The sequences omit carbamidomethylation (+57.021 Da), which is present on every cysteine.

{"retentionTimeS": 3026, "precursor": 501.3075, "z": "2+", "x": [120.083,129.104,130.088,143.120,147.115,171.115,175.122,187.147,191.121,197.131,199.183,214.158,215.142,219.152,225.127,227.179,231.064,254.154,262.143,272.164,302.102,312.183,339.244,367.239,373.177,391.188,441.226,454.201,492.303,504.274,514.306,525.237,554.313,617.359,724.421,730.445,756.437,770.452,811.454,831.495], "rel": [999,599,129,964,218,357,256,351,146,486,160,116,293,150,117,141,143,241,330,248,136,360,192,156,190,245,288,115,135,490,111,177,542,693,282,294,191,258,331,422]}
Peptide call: GLTLIIEDK - very strong
Elemental formula: C45H80N10O15 | Calculated mass: 1000.5805 Da | Bonds covered: 7 of 8 | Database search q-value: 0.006 | Protein match: DNA gyrase subunit B (gyrB, A0A1D2L125) | Protein's organism: Brochothrix thermosphacta | Precursor neutral mass: 1000.600 Da | Residues the ladder does not order: G1-L2
Ion assignments:
y(1)-18: 129.104
y(1)-17: 130.088
a(2): 143.120
y(1): 147.115
b(2): 171.115
int. LT-28: 187.147
int. LT-18: 197.131
int. LI-28: 199.183
int. LT: 215.142
int. LI: 227.179
b(3)-18: 254.154
y(2): 262.143
b(3): 272.164
b(4)-18: 367.239
y(3)-18: 373.177
y(3): 391.188
precursor-18(2+): 492.303
y(4): 504.274
y(5): 617.359
y(6): 730.445
y(7): 831.495
Likely also present: QLDDAFSGIIEHR [z=3] - y(1) 175.122, y(2) 312.183, y(3) 441.226, y(4) 554.313, y(6) 724.421, y(7) 811.454

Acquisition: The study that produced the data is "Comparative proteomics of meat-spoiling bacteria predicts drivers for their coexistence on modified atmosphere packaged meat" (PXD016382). Sample details: material: bacterial cells; medium: meat simulation medium; time: exponential growth phase. Enzyme used for proteolysis: trypsin. Instrument used: Q Exactive HF-X. Fragmentation used: HCD.